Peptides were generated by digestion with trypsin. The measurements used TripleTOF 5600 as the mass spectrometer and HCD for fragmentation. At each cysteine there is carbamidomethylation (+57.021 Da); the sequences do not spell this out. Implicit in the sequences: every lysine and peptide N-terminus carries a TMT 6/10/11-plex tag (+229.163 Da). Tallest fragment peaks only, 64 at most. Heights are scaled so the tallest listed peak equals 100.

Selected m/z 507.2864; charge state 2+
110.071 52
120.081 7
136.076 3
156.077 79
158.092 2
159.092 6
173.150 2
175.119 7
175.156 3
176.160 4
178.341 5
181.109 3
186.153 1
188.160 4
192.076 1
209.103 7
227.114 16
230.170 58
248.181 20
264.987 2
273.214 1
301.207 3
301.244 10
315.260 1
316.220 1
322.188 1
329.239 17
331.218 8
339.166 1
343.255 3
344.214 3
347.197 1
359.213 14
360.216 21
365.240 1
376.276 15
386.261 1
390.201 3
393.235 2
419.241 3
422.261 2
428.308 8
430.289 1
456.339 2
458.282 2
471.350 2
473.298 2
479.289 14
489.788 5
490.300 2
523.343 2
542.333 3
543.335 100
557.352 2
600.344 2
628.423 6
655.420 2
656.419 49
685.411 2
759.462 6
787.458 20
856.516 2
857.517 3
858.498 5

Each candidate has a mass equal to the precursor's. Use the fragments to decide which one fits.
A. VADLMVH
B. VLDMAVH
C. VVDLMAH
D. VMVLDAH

Answer: C (VVDLMAH). Number of matched b and y ions: 3 for A, 4 for B, 8 for C and 5 for D.

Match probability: 98%
Explained peaks: {"Imm-H": 110.071, "y1": 156.077, "y2-H2O": 209.103, "y2": 227.114, "tag ion": 230.170, "a1": 301.244, "b1": 329.239, "b2": 428.308, "b3": 543.335, "a4": 628.423, "b4": 656.419, "a5": 759.462, "b5": 787.458, "b6": 858.498}